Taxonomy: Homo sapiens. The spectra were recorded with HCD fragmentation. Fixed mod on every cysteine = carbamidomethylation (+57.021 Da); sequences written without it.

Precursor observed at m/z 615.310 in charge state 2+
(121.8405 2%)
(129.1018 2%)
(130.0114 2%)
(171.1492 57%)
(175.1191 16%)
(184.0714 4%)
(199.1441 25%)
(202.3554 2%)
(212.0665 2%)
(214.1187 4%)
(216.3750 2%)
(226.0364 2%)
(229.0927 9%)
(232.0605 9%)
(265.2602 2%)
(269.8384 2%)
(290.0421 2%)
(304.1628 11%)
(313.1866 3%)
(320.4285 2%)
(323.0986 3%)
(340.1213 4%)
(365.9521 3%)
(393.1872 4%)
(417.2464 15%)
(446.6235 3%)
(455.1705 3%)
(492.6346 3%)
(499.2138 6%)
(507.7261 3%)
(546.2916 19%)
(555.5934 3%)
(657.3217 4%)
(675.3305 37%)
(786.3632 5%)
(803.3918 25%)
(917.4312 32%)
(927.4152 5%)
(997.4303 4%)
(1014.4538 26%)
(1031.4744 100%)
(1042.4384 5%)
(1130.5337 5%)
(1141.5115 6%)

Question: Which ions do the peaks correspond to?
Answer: 175.1191: y1+ +R; 304.1628: y2+ +E; 417.2464: y3+ +L; 546.2916: y4+ +E; 675.3305: y5+ +E; 803.3918: y6+ +Q; 917.4312: y7+ +N; 1031.4744: y8+ +N; 1130.5337: y9+ +V; 199.1441: b2+ +VV; 313.1866: b3+ +N; 657.3217: y5-H2O+; 786.3632: y6-NH3+; 1014.4538: y8-NH3+; 507.7261: y8-NH3++; 171.1492: a2+; 214.1187: VN internal; 229.0927: NN internal

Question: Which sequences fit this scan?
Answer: VVNNQEELER [confident]

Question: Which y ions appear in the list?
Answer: y1, y2, y3, y4, y5, y6, y7, y8 and y9.

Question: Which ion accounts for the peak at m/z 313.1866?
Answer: The peak at m/z 313.1866 comes from b3+, that is, the first 3 residues (VVN), charge 1+.

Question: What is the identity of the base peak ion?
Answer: At m/z 1031.4744 the ion is y8+, which denotes the last 8 residues (NNQEELER), charge 1+.

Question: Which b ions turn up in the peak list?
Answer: b2 and b3.